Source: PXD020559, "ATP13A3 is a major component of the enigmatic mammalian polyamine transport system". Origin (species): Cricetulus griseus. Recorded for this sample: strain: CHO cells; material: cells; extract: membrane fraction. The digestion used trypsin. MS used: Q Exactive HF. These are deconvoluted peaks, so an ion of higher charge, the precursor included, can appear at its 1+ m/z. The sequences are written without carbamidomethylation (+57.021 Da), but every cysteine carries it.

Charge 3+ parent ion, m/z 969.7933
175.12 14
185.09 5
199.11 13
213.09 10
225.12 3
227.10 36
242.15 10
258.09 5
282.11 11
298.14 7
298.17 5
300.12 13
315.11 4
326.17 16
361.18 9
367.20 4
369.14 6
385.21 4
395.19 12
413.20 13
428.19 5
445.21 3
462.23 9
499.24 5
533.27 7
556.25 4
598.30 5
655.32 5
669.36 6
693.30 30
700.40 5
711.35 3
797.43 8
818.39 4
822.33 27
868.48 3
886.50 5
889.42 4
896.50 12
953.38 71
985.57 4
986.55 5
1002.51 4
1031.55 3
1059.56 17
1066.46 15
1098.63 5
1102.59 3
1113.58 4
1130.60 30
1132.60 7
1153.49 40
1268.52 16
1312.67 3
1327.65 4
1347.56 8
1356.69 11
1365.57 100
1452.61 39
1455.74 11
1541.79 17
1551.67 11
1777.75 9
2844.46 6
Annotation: y1 +R = 175.12; y3 +GE = 361.18; y4 +T = 462.23; y5 +A = 533.27; y6 +C = 693.30; y7 +E = 822.33; y8 +M = 953.38; y9 +I = 1066.46; y10 +S = 1153.49; y11 +D = 1268.52; y12 +P = 1365.57; y13 +S = 1452.61; y14 +V = 1551.67; y16 +PE = 1777.75; b7 = 797.43; b8 +V = 896.50; b9 +Y = 1059.56; b10 +A = 1130.60; b12 +PE = 1356.69; y4-17 = 445.21; y12-18 = 1347.56; b10-17 = 1113.58; int(SP) = 185.09; int(PE-28) = 199.11; int(PD) = 213.09; int(PE) = 227.10; int(LQ) = 242.15; int(PC) = 258.09; int(SPD-18) = 282.11; int(APE) = 298.14; int(SPD) = 300.12; int(GPC) = 315.11; int(PEV) = 326.17; int(PEVS) = 413.20; int(LGPC) = 428.19; int(PCLQ) = 499.24; int(PCLQV) = 598.30
Top candidate: KLGPCLQVYAPEVSPDSIMECATGER
ID confidence: confident
PTMs: only the fixed ones
Molecular formula: C123H199N33O42S3
Monoisotopic mass: 2906.3613 Da
Intensity explained: 81%
Bond coverage: 17 of 25
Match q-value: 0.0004
Order not shown by the fragments: K1-Q7, P11-E12, G24-E25